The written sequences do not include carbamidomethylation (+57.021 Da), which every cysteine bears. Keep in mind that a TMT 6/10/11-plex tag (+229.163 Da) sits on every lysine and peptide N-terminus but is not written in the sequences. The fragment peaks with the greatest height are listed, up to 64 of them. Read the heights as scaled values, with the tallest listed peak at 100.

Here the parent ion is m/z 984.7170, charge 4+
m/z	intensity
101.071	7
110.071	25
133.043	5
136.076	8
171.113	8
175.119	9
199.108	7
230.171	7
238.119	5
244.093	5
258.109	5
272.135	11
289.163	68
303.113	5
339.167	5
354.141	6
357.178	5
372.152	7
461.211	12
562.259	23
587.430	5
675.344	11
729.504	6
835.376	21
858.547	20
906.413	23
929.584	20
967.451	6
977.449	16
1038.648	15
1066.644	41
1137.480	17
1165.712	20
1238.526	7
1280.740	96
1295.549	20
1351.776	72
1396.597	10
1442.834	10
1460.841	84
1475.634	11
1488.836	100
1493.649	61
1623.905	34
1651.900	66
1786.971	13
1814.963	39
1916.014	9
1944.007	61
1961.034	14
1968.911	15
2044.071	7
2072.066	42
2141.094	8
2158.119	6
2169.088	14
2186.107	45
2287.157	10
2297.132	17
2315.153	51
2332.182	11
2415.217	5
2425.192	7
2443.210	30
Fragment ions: {"immonium Q": 101.071, "immonium H": 110.071, "immonium C(cam)": 133.043, "immonium Y": 136.076, "PT-CO internal": 171.113, "y1+": 175.119, "PT internal": 199.108, "intact tag": 230.171, "NE internal": 244.093, "EQ internal": 258.109, "y2-NH3+": 272.135, "y2+": 289.163, "CAA internal": 303.113, "EQN-H2O internal": 354.141, "PTGT internal": 357.178, "EQN internal": 372.152, "y4+": 461.211, "y5+": 562.259, "b1+": 587.430, "y6+": 675.344, "b3+": 729.504, "y7+": 835.376, "b4+": 858.547, "y8+": 906.413, "b5+": 929.584, "y9+": 977.449, "a6+": 1038.648, "b6+": 1066.644, "y10+": 1137.480, "b7+": 1165.712, "y11+": 1238.526, "b8+": 1280.740, "y12+": 1295.549, "b9+": 1351.776, "y13+": 1396.597, "a10+": 1460.841, "y14-H2O+": 1475.634, "b10+": 1488.836, "y14+": 1493.649, "a11+": 1623.905, "b11+": 1651.900, "a12+": 1786.971, "b12+": 1814.963, "a13+": 1916.014, "b13+": 1944.007, "a14+": 2044.071, "b14+": 2072.066, "a15+": 2158.119, "b15-NH3+": 2169.088, "b15+": 2186.107, "a16+": 2287.157, "b16-H2O+": 2297.132, "b16+": 2315.153, "a17+": 2415.217, "b17-H2O+": 2425.192, "b17+": 2443.210}
Interpretation: KAAEAHVDAHYYEQNEQPTGTCAACITGDNR
Conf.: very strong
Monoisotopic mass: 3934.8368 Da | Precursor mass error: +0.5 ppm | Matched intensity: 95% | Bond coverage: 28 of 30 | Source protein: Adenosine kinase (ADK, P55263) | Location: 119-149 | Organism: Homo sapiens | Observed mass: 3934.839 Da | Order not shown by the fragments: G28-D29

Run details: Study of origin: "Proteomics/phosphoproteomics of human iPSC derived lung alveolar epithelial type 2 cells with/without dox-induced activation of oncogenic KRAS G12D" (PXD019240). Sample source (organism): Homo sapiens. The protease here was trypsin. The mass spectrometer used for acquisition was Q Exactive HF-X. Note that fragments of known charge are reported as if singly charged.